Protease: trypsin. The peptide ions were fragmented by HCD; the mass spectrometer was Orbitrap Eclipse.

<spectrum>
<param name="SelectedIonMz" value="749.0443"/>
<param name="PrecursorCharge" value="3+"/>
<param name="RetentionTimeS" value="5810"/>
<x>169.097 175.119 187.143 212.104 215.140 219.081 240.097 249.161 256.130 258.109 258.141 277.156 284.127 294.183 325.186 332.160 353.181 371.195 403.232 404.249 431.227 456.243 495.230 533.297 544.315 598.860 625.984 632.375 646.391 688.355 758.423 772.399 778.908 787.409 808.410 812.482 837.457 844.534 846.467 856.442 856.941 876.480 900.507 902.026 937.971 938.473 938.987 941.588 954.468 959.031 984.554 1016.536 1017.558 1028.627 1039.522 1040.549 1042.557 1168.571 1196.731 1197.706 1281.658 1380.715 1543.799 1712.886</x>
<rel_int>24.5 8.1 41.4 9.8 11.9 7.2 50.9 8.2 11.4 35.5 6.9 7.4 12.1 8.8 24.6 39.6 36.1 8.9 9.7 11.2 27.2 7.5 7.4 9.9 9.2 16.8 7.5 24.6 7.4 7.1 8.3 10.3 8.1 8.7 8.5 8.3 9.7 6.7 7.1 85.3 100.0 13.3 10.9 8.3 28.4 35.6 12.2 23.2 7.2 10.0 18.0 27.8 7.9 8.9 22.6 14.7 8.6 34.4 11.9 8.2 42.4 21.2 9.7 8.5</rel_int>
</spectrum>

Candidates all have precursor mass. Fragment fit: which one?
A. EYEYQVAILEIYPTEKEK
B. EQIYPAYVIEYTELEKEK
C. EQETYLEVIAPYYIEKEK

EQIYPAYVIEYTELEKEK (B). The b and y ion matches total 2 for A, 13 for B and 3 for C.

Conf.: very high, 99%
Matched peaks: b2-H2O 240.097; b2 258.109; y2-H2O 258.141; int. YPA 332.160; b3-H2O 353.181; b3 371.195; y3 404.249; int. PAYV 431.227; y4 533.297; int. PAYVI 544.315; y12²⁺ 772.399; y14²⁺ 856.442; y14²⁺ isotope 856.941; y7 876.480; y15²⁺ 937.971; y15²⁺ isotope 938.473; y8 1039.522; y9 1168.571; y10 1281.658; y11 1380.715; y12 1543.799